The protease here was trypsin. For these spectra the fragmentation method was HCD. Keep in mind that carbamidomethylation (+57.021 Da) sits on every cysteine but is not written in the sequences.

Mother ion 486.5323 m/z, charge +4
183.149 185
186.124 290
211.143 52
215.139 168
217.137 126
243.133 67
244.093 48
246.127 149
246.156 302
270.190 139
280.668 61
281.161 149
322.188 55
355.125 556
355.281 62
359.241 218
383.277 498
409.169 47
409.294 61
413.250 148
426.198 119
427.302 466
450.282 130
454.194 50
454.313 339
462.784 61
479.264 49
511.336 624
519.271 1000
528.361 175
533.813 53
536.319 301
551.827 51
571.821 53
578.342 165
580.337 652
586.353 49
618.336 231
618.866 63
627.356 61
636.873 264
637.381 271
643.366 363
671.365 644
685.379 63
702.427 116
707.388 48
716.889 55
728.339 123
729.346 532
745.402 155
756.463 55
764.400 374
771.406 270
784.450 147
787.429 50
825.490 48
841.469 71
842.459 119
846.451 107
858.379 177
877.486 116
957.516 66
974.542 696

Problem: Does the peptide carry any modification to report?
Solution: No, nothing to report.

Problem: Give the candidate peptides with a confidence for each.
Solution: RLIAGCIGKPLGEQFRK (prob. 0.99)

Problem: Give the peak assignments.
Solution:
mz,ion
450.282,y3
578.342,y4
707.388,y5
764.400,y6
877.486,y7
974.542,y8
551.827,y9^2
580.337,y10^2
636.873,y11^2
716.889,y12^2
745.402,y13^2
270.190,b2
383.277,b3
454.313,b4
511.336,b5
671.365,b6
784.450,b7
841.469,b8
533.813,b10^2
618.866,b12^2
281.161,y4-NH3^2
957.516,y8-NH3
479.264,y8-NH3^2
571.821,y10-NH3^2
355.281,a3
183.149,internal-PL-CO
186.124,internal-GK
211.143,internal-PL

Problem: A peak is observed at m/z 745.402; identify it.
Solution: The m/z 745.402 peak is y13^2, meaning the last 13 residues (GCIGKPLGEQFRK), charge 2+.

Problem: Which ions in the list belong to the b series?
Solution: b2, b3, b4, b5, b6, b7, b8, b10 and b12.

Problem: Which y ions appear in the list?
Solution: y3, y4, y5, y6, y7, y8, y9, y10, y11, y12 and y13.

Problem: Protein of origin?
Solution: Exportin-5 (XPO5, Q9HAV4), residues 1152 to 1168.